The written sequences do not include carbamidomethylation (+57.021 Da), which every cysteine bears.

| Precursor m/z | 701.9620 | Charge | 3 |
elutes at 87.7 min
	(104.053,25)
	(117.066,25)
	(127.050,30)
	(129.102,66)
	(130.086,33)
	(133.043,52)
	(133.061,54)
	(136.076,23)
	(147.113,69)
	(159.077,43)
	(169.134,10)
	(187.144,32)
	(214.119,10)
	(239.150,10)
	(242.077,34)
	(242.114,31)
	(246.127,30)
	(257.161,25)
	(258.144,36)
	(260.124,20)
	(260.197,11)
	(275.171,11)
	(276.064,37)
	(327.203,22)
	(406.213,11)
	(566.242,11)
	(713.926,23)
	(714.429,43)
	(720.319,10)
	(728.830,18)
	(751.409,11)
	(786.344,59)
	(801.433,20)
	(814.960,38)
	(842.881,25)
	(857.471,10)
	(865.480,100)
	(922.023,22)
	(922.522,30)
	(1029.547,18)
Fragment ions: 147.113: y1 +K, 275.171: y2 +Q, 406.213: y3 +M, 566.242: y4 +C, 728.830: y11(2+), 786.344: y12(2+) +D, 842.881: y13(2+) +I, 129.102: y1-18, 130.086: y1-17, 257.161: y2-18, 258.144: y2-17, 720.319: y11-17(2+), 127.050: b2-18, 242.077: b3-18, 117.066: a2, 104.053: imm M, 133.043: imm C(cam)
Sequence: GSDCIDQFRAMQECMQK [0.90]
Modified residues: only the fixed ones
Formula: C83H134N26O30S4
Theoretical neutral mass: 2102.8642 Da
Error: -0.0 ppm
Explained intensity: 46%
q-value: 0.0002
Organism: Mus musculus
Order not shown by the fragments: G1-C4, Q7-E13

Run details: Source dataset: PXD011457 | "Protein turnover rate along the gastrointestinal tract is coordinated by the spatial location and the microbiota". Source species: Mus musculus. Experimental condition: fraction: SAX fraction pH 11. The protein sample was treated with trypsin for digestion. The peptide ions were fragmented by HCD.